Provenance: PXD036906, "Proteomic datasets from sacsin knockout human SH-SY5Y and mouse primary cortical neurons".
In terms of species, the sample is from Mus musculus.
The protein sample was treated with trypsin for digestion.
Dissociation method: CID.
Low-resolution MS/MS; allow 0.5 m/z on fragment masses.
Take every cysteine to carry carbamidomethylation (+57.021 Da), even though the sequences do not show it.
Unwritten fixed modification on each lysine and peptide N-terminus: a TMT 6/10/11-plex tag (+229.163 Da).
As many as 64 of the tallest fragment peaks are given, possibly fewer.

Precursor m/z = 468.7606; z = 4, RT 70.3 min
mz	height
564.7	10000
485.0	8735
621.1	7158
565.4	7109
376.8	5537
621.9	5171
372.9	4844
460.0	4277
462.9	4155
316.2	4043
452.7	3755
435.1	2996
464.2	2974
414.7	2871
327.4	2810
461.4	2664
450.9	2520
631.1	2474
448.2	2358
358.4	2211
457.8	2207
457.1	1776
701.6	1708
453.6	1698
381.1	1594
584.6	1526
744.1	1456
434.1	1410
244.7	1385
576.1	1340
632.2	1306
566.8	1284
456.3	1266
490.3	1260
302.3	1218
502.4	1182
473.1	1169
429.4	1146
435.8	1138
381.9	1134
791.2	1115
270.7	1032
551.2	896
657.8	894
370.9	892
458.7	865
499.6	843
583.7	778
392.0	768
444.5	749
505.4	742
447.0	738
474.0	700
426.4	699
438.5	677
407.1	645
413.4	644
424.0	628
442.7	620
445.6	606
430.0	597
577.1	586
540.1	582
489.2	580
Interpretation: QLCLCVEQHVK 99%
Mods: only the fixed ones | Precursor mass error: -1.6 ppm | Intensity explained: 27% | Cleavages seen: 6 of 10
Assignments: {"b5++": 452.7, "y6++": 485.0, "b6++": 502.4, "y7++": 564.7, "b7++": 566.8, "y8++": 621.1, "b8++ or b3": 631.1, "y9++": 701.6}